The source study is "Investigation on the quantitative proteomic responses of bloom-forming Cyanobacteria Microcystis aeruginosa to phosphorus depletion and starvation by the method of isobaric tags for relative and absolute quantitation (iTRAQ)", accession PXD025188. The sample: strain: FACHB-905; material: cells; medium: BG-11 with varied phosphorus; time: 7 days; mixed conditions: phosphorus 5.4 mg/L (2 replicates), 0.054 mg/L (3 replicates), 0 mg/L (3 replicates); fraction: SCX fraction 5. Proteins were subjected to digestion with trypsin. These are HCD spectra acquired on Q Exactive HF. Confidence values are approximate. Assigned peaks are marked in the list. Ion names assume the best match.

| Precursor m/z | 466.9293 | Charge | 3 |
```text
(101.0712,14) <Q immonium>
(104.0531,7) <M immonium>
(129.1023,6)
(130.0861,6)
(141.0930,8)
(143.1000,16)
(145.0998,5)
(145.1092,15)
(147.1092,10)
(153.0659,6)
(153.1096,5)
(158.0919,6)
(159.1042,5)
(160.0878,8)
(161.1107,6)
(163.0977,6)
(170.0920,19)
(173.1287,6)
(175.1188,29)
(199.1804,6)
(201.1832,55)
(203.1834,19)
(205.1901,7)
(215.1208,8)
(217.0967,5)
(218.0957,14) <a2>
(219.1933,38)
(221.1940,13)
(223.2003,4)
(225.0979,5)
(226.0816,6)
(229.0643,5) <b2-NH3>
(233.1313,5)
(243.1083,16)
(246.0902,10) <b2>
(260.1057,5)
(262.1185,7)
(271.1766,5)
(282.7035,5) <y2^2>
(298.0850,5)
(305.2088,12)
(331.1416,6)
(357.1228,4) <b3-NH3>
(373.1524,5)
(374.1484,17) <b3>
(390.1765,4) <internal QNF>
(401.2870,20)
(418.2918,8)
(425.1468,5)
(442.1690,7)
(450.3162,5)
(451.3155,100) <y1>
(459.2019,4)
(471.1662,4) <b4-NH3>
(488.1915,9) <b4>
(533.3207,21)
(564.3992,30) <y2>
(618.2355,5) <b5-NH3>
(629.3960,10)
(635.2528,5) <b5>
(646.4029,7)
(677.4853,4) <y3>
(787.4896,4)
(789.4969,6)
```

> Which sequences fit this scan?
NMQNFSLLK(itraq8)
Estimated probability: 99%

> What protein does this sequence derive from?
Carboxysome formation protein (ccmA, B0JPE1), residues 194 to 202.

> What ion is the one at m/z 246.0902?
The m/z 246.0902 peak is b2, meaning the first 2 residues (NM), charge 1+.